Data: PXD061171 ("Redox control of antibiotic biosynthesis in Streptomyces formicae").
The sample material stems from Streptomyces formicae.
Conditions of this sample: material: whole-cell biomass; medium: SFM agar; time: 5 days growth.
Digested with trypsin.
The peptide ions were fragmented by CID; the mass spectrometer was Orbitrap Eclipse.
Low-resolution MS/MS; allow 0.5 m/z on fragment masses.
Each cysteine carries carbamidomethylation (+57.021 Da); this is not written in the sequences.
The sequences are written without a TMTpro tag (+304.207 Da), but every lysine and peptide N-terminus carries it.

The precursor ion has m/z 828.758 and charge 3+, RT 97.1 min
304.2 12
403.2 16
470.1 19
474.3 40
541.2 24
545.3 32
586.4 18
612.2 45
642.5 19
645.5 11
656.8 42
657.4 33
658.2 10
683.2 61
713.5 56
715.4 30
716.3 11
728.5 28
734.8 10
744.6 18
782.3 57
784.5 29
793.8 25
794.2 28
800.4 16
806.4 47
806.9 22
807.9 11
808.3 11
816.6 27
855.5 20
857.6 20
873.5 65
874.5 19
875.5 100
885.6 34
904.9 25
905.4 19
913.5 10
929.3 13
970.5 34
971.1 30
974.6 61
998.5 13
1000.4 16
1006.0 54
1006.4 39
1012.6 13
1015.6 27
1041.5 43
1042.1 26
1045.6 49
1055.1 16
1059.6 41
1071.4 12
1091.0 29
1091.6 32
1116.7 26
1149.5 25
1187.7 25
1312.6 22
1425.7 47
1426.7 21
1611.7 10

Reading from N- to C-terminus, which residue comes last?
R = arginine.

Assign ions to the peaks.
y2 304.2, y3 403.2, y4 474.3, y5 545.3, y7 715.4, y8 816.6, y9 873.5, y10 1059.6, y16²⁺ 905.4, b8 1149.5, b9 1312.6, b9²⁺ 656.8, b10 1425.7, b10²⁺ 713.5, b11 1611.7, b11²⁺ 806.4, b13²⁺ 885.6, b15²⁺ 970.5, b16²⁺ 1006.4, b17²⁺ 1041.5, b18²⁺ 1091.0, y9-H2O 855.5, b4-H2O 657.4, b4-H2O+i 658.2, y7+i 716.3, y9+i 874.5, b10+i 1426.7

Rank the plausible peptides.
GLSLEDDDYLWGTGLAAVER
Certainty: firm, 99%

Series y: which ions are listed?
y2, y3, y4, y5, y7, y8, y9, y10 and y16.